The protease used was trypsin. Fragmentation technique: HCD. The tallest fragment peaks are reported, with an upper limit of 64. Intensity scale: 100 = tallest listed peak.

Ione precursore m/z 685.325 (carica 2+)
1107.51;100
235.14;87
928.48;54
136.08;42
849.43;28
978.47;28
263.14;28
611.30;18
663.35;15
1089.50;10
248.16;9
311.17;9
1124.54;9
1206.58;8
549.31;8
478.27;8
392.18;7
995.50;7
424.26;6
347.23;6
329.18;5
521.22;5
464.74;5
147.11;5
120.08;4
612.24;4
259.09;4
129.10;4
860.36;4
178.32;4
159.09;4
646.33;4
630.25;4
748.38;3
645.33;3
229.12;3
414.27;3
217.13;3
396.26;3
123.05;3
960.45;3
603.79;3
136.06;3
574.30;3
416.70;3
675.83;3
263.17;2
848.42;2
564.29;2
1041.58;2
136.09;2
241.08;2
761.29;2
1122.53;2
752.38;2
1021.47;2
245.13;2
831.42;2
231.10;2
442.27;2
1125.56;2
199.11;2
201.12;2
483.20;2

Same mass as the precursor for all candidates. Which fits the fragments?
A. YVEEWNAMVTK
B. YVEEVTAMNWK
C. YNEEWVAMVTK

Option A. b and y ions with a match: 14 for A, 9 for B and 7 for C.

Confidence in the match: near certain, 99%
Peak identities: 129.10 = y1-H2O+, 136.08 = imm Y, 147.11 = y1+, 159.09 = imm W, 201.12 = internal-VT, 229.12 = internal-VE, 231.10 = internal-EE-CO, 235.14 = a2+, 241.08 = internal-EE-H2O, 245.13 = b2-H2O+, 248.16 = y2+, 259.09 = internal-EE, 263.14 = b2+, 347.23 = y3+, 392.18 = b3+, 416.70 = y7-NH3++, 478.27 = y4+, 521.22 = b4+, 549.31 = y5+, 603.79 = y10++, 646.33 = y6-NH3+, 663.35 = y6+, 831.42 = y7-H2O+, 849.43 = y7+, 960.45 = y8-H2O+, 978.47 = y8+, 1089.50 = y9-H2O+, 1107.51 = y9+, 1206.58 = y10+